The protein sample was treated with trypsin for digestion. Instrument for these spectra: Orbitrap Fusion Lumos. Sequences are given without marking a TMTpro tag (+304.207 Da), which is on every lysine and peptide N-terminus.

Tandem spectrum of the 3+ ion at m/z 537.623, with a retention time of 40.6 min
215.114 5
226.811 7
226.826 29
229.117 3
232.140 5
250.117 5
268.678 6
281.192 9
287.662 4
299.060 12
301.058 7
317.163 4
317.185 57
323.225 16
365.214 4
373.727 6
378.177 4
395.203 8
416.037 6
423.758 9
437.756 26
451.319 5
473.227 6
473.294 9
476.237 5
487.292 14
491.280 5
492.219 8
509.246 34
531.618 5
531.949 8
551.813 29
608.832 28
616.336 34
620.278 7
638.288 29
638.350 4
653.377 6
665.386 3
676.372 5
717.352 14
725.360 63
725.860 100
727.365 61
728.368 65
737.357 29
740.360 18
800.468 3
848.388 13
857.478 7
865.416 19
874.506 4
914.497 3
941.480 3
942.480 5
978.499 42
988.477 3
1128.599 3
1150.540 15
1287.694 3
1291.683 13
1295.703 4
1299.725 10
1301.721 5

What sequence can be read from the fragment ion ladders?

The precursor at m/z 537.623, charge 3+, has a neutral mass of 1609.847 Da.

The y-ion series, read from the C-terminus, with a start of 19.018 (water plus a proton):
y2 232.140: +213.122 = maybe G + R, or N + V; order not shown
y3 395.203: +163.063 = Y
y4 509.246: +114.043 = N
y5 638.288: +129.042 = E
y6 737.357: +99.069 = V
y7 865.416: +128.059 = Q
y8 978.499: +113.083 = L/I
y10 1150.540: +172.041 = maybe D + G; order not shown
How far from the last y ion to MH+? 460.31 = R with the terminal +304.21

Reading, N- to C-terminus: R(172.041 Da)LQVENY(213.122 Da) (unresolved stretches are given as masses). Read L as L or I.

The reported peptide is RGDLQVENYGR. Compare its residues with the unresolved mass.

GD accounts for the 172.041 gap (calc. 172.048).
GR accounts for the 213.122 gap (calc. 213.123).
Whole peptide: calculated 1609.850 Da, measured 1609.847.

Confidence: 99%
Peaks accounted for: 317.185 = b3(2+) | 978.499 = y8 | 509.246 = y4 | 616.336 = b3-NH3 | 638.288 = y5 | 551.813 = b7(2+) | 737.357 = y6 | 608.832 = b8(2+) | 437.756 = b5(2+) | 865.416 = y7 | 1150.540 = y10 | 487.292 = b6(2+) | 848.388 = y7-NH3 | 395.203 = y3 | 531.949 = precursor-NH3(3+) | 492.219 = y4-NH3 | 857.478 = b5-NH3 | 620.278 = y5-H2O | 373.727 = b4(2+) | 215.114 = y2-NH3 | 232.140 = y2 | 531.618 = precursor-H2O(3+) | 874.506 = b5 | 378.177 = y3-NH3 | 365.214 = b4-NH3(2+) | 229.117 = int DL